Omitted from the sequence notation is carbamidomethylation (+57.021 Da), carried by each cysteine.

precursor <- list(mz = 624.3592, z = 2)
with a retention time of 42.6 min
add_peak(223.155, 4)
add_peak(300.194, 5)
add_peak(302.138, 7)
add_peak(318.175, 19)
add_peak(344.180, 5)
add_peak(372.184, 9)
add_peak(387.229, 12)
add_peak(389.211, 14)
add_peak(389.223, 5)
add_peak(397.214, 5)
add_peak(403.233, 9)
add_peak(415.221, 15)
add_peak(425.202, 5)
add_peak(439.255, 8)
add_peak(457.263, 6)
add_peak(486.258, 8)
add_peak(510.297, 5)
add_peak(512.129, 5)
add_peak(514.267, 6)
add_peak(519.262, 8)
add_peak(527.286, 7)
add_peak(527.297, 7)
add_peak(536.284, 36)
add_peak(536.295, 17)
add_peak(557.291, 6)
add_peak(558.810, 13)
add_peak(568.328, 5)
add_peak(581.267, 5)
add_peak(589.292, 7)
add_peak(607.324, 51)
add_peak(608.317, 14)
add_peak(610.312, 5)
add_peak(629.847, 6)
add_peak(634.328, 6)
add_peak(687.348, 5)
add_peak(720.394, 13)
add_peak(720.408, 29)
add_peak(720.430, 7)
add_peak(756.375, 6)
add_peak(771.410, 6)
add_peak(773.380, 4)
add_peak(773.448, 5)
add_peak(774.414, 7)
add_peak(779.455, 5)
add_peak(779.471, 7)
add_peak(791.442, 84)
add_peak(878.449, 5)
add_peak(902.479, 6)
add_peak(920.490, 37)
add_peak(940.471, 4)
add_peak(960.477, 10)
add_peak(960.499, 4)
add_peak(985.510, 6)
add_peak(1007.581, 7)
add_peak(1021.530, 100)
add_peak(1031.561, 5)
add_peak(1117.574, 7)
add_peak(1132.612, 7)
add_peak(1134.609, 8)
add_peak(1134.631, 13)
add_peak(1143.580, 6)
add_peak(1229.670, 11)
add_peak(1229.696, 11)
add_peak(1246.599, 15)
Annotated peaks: {"318.18": "y3", "344.18": "int LTE", "372.18": "y4-17", "389.21": "y4", "403.23": "int ALAF", "415.22": "int LTEA", "439.26": "b4-18", "457.26": "b4", "510.30": "b5-18", "519.26": "y5-17", "536.28": "y5", "558.81": "y11-18^2", "607.32": "y6", "720.41": "y7", "774.41": "y8-17", "791.44": "y8", "902.48": "y9-18", "920.49": "y9", "1021.53": "y10", "1117.57": "y11-17", "1134.61": "y11"}
Peptide call: ILTEALAFANGK - secure, 99%
PTMs: none; Molecular formula: C57H94N14O17; Calculated mass: 1246.6921 Da; Explained intensity: 61%; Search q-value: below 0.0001; Neutral mass: 1246.704 Da; Stretches of unproven order: N10-K12

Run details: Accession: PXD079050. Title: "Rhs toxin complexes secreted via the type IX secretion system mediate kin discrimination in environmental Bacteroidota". The sample under study is from Chryseobacterium nematophagum. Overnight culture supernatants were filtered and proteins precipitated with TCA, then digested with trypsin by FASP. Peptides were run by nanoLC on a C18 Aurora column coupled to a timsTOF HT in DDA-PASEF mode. Experimental condition: material: culture supernatant (secreted proteins); time: overnight culture; extract: TCA precipitation. The protease used was trypsin. Instrument = timsTOF HT.